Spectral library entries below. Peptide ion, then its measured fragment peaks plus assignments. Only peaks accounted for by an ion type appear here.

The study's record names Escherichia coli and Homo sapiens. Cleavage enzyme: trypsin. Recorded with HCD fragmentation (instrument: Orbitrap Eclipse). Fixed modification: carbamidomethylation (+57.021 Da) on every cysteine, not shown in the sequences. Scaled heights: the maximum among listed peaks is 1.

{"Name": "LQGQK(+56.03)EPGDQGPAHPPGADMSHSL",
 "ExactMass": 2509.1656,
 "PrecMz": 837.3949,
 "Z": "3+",
 "mz": [110.07, 186.09, 225.12, 242.15, 270.11, 286.18, 296.16, 299.17, 314.15, 314.17, 356.19, 370.21, 427.23, 499.25, 506.23, 574.27, 611.35, 740.39, 760.34, 876.90, 885.90, 914.41, 941.42, 950.43, 993.44, 1011.46, 1042.49, 1135.03, 1373.64, 1770.80],
 "h": [0.42, 0.10, 0.18, 0.47, 0.08, 0.08, 0.11, 0.14, 0.09, 0.20, 0.12, 0.20, 0.10, 0.12, 0.18, 0.09, 0.09, 0.08, 0.32, 0.21, 1.00, 0.18, 0.14, 0.17, 0.10, 0.91, 0.15, 0.25, 0.08, 0.09],
 "label": ["imm H", "int QG", "b2-NH3", "b2", "int PGD", "int K(+56.03)E-CO", "int K(+56.03)E-H2O", "b3", "int QGQ", "int K(+56.03)E", "y3", "int GQK(+56.03)", "b4", "int GQK(+56.03)E", "y10 2+", "y5", "b5", "b6", "y7", "y18-H2O 2+", "y18 2+", "y9", "y19-H2O 2+", "y19 2+", "y10-H2O", "y10", "y20 2+", "y22 2+", "y14", "y18"]}
Estimated probability: 90%

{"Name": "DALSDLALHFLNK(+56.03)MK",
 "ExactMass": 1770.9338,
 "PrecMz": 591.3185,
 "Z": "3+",
 "mz": [110.07, 129.10, 130.09, 147.11, 157.13, 159.08, 173.13, 185.13, 187.07, 201.12, 229.12, 251.15, 278.15, 285.13, 298.14, 300.16, 316.15, 369.18, 387.19, 462.27, 487.27, 543.81, 576.32, 579.33, 635.87, 689.40, 693.38, 736.90, 793.44, 836.47, 837.47, 973.53, 1086.61, 1157.64],
 "h": [0.13, 0.09, 0.05, 0.11, 0.09, 1.00, 0.06, 0.06, 0.67, 0.11, 0.05, 0.06, 0.11, 0.04, 0.07, 0.23, 0.36, 0.06, 0.30, 0.07, 0.16, 0.05, 0.14, 0.07, 0.08, 0.19, 0.09, 0.26, 0.08, 0.35, 0.37, 0.33, 0.09, 0.06],
 "label": ["imm H", "y1-H2O", "y1-NH3", "y1", "int AL-CO", "a2", "int LS-CO", "int AL", "b2", "int LS", "int DL", "int LH", "y2", "int HF", "int LSD-H2O", "b3", "int LSD", "b4-H2O", "b4", "y3", "y7 2+", "y8 2+", "y4", "y9 2+", "y10 2+", "y5", "y11 2+", "y12 2+", "y13 2+", "y6", "y6 M+1", "y7", "y8", "y9"]}
Estimated probability: 90%

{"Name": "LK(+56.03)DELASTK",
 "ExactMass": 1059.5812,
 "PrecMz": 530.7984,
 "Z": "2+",
 "mz": [84.08, 86.10, 129.10, 130.09, 147.11, 157.13, 185.13, 217.08, 245.08, 248.16, 281.19, 298.21, 300.16, 335.20, 358.16, 406.23, 413.24, 429.20, 474.26, 519.32, 542.29, 630.35, 648.36, 745.38, 763.39, 947.51],
 "h": [0.34, 0.68, 0.22, 0.08, 0.19, 0.05, 0.04, 0.04, 0.08, 0.13, 0.09, 0.28, 0.10, 0.24, 0.10, 0.20, 0.07, 0.13, 0.20, 0.12, 0.07, 0.05, 0.16, 0.05, 1.00, 0.31],
 "label": ["imm K-NH3", "imm L/I", "y1-H2O", "y1-NH3", "y1", "int LA-CO", "int LA", "int DE-CO", "int DE", "y2", "b2-NH3", "b2", "int K(+56.03)D", "y3", "int DEL", "y4", "b3", "int K(+56.03)DE", "y8 2+", "y5", "b4", "y6-H2O", "y6", "y7-H2O", "y7", "y8"]}
Estimated probability: 90%

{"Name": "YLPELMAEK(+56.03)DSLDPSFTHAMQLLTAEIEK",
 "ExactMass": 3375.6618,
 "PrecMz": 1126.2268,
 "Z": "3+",
 "mz": [129.10, 136.08, 147.11, 249.16, 276.16, 277.16, 340.19, 389.24, 471.23, 542.27, 589.32, 671.30, 690.36, 803.45, 908.47, 965.98, 1034.18, 1066.04, 1120.55, 1123.54, 1175.64, 1215.61, 1246.66, 1271.60, 1315.66, 1381.17, 1383.73, 1551.26, 1815.94],
 "h": [0.18, 0.55, 0.23, 0.64, 0.20, 0.19, 1.00, 0.21, 0.21, 0.16, 0.17, 0.21, 0.26, 0.21, 0.86, 0.20, 0.60, 0.19, 0.24, 0.20, 0.23, 0.24, 0.33, 0.19, 0.30, 0.24, 0.20, 0.28, 0.36],
 "label": ["y1-H2O", "imm Y", "y1", "a2", "y2", "b2", "int LPE", "y3", "int PELM", "int PELMA", "y5", "int PELMAE", "y6", "y7", "y16 2+", "y17 2+", "y27 3+", "y19 2+", "prec-NH3 3+", "y20 2+", "y10", "y21 2+", "y11", "y22-NH3 2+", "y23 2+", "y24 2+", "y12", "b27 2+", "y16"]}
Estimated probability: 90%